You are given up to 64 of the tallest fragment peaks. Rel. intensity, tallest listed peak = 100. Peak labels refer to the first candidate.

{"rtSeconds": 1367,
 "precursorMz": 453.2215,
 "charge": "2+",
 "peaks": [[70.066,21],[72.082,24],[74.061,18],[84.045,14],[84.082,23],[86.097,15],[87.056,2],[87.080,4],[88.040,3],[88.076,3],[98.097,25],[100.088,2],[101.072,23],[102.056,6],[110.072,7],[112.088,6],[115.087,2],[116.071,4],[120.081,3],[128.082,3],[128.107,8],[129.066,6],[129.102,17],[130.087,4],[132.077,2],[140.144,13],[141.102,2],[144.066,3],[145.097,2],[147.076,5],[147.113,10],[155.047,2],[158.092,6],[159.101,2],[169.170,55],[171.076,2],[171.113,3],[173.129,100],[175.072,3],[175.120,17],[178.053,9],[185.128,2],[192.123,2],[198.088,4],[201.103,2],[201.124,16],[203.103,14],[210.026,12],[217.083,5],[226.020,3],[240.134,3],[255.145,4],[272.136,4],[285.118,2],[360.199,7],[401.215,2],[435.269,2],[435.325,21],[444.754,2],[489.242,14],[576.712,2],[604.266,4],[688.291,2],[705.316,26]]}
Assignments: 72.08 (imm. V) | 74.06 (a(1)) | 84.05 (imm. E-H2O) | 87.06 (imm. N) | 88.04 (imm. D) | 102.06 (imm. E) | 112.09 (imm. R-NH3) | 158.09 (y(1)-NH3) | 173.13 (a(2)) | 175.12 (y(1)) | 201.12 (b(2)) | 272.14 (y(2)-NH3) | 360.20 (y(3)) | 489.24 (y(4)) | 604.27 (y(5)) | 688.29 (y(6)-NH3) | 705.32 (y(6))
Matches: {"TVTDEANR": "confident, 99%"}
Molecular formula: C35H60N12O16; Calculated mass: 904.4250 Da; Mass error: +3.8 ppm; Intensity explained: 43%; Backbone bonds with an ion: 5 of 7; Source protein: Large ribosomal subunit protein bL17 (rplQ, A0QSL9); Location: 120-127; Measured neutral mass: 904.428 Da; Residues the ladder does not order: T1-V2, A6-N7

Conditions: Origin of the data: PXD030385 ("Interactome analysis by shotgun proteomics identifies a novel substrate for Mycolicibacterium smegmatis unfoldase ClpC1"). The specimen is from Mycolicibacterium smegmatis MC2 155. The sample: strain: MC2155; treatment: anti-FLAG co-immunoprecipitation. The peptides result from digestion with trypsin. Mass spectrometer: Q Exactive.